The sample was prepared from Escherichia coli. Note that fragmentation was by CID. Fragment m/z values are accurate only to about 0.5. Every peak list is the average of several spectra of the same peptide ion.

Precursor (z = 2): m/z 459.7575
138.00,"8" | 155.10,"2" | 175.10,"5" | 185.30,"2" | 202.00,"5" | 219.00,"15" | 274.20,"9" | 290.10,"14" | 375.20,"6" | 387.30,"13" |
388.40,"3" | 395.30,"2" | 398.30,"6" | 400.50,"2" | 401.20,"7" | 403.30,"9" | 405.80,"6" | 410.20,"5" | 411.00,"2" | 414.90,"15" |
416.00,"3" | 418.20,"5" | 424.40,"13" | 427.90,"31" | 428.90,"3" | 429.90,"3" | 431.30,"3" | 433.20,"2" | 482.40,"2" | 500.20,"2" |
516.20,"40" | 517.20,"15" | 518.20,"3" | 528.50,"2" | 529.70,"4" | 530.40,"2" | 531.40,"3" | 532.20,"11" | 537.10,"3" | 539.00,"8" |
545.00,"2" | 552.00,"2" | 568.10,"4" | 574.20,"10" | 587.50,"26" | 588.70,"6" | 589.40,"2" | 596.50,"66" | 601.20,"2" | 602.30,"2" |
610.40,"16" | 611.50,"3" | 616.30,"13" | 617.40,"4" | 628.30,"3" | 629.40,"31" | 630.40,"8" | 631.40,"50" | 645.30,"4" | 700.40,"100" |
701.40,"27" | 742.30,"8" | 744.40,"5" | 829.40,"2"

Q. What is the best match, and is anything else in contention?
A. AM[+15.9949]ALELVR
Estimated confidence: almost certain, 99%

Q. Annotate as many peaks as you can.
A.
700.40  y6
516.20  y4
629.40  y5
701.40  y6 M+1
219.00  b2
517.20  y4 M+1
290.10  b3
424.40  y7++
387.30  y3
532.20  b5
403.30  b4
274.20  y2
630.40  y5 M+1
375.20  a4
744.40  b7
175.10  y1
645.30  b6
388.40  y3 M+1
829.40  y7-H2O

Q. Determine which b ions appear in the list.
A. b2, b3, b4, b5, b6 and b7.

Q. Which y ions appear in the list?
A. y1, y2, y3, y4, y5, y6 and y7.

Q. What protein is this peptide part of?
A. Uncharacterized oxidoreductase YohF (yohF, P33368), residues 166 to 173.